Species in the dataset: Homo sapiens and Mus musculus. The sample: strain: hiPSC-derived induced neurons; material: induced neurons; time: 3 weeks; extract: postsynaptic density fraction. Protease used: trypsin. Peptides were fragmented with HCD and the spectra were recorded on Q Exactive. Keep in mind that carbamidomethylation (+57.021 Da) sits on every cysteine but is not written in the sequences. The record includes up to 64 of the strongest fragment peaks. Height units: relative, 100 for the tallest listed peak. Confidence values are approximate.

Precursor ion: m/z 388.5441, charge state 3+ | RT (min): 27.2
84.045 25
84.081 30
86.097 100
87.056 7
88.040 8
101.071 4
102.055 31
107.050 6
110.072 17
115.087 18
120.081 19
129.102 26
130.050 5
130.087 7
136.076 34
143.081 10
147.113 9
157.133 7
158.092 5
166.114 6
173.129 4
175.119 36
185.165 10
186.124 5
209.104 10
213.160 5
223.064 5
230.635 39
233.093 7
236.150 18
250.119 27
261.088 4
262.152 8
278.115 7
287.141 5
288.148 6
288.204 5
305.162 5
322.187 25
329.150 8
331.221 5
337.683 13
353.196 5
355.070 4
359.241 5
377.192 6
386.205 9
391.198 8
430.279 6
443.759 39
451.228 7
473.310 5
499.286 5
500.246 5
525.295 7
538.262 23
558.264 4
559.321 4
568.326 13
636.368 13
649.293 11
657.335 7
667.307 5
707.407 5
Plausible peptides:
  NYIVVDERR (99%)
Modifications: none | Calculated mass: 1162.6095 Da | Error: +0.9 ppm | Intensity explained: 53% | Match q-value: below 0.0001 | Protein: Unconventional myosin-XVIIIa (MYO18A, Q92614) | Protein positions: 1139-1147 | Precursor neutral mass: 1162.610 Da | Order not shown by the fragments: none
Interpreted peaks: y1 175.119, y2 331.221, y2(2+) 166.114, y3(2+) 230.635, y4(2+) 288.148, y5(2+) 337.683, y7(2+) 443.759, y8(2+) 525.295, b2 278.115, b3 391.198, y1-NH3 158.092, y4-NH3 558.264, y5-NH3 657.335, b2-NH3 261.088, a1 87.056, a2 250.119, internal IV-CO 185.165, internal IV 213.160, internal VDER 500.246, imm E-H2O 84.045, imm L/I 86.097, imm D 88.040, imm E 102.055, imm Y 136.076